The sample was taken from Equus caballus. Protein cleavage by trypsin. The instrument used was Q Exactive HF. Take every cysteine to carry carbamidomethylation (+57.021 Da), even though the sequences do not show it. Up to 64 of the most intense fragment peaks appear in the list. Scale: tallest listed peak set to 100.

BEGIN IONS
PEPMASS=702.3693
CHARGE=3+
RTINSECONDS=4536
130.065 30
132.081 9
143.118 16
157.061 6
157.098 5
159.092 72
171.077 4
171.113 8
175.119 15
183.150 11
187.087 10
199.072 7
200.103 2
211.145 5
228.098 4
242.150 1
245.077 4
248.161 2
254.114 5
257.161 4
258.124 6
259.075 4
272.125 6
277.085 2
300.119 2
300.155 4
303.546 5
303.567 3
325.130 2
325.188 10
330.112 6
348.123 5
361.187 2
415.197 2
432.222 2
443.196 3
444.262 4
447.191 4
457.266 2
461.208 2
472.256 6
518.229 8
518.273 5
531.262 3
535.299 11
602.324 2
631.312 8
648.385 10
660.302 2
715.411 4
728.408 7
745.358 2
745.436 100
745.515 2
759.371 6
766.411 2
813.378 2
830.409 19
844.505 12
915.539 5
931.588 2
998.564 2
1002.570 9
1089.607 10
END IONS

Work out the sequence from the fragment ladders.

The 3+ precursor at m/z 702.3693 corresponds to a neutral mass of 2104.086 Da.

The y series goes from the C-terminus, and its starting value is water plus a proton (19.018):
y1 175.119: +156.101 = R
y 535.299: +360.180 = an unread stretch
y 648.385: +113.086 = L/I
y 745.436: +97.051 = P
y 844.505: +99.069 = V
y 915.539: +71.034 = A
y 1002.570: +87.031 = S
y 1089.607: +87.037 = S
Gap from the last y ion to MH+: 1015.49 = an unread stretch

Here is the b series, read from the N-terminus and starting from a proton (1.007):
b2 171.113: +170.106 = possibly A + V, or G + L/I
b3 300.155: +129.042 = E
b4 447.191: +147.036 = M(+15.99)
b5 518.229: +71.038 = A
b6 631.312: +113.083 = L/I
b7 759.371: +128.059 = Q
b8 830.409: +71.038 = A

From b 830.409, y 1089.607 and the neutral mass: 186.08 = W

Result: [gap 170.106]EM[+15.9949]ALQAWSSAVPL[gap 360.180]R, incomplete where a mass is shown. L is written for L/I.

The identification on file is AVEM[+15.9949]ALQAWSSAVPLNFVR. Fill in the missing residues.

The gap of 170.106 is AV, calculated 170.106.
The gap of 360.180 is NFV, calculated 360.180.
The whole peptide comes to 2104.078 Da, against 2104.086 measured.

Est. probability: 99%
Ions assigned: {"143.118": "a2", "159.092": "imm(W)", "171.113": "b2", "175.119": "y1", "183.150": "PL-CO internal", "200.103": "QA internal", "211.145": "PL internal", "242.150": "LQ internal", "257.161": "y2-NH3", "258.124": "AW internal", "259.075": "EM[+15.9949]-H2O internal", "277.085": "EM[+15.9949] internal", "300.155": "b3", "325.188": "PLN internal", "330.112": "EM[+15.9949]A-H2O internal", "348.123": "EM[+15.9949]A internal", "361.187": "NFV internal", "447.191": "b4", "461.208": "EM[+15.9949]AL internal", "472.256": "PLNF internal", "518.229": "b5", "518.273": "y4-NH3", "535.299": "y4", "631.312": "b6", "648.385": "y5", "728.408": "y6-NH3", "745.436": "y6", "759.371": "b7", "766.411": "b8-CH4SO", "813.378": "b8-NH3", "830.409": "b8", "844.505": "y7", "915.539": "y8", "1002.570": "y9", "1089.607": "y10"}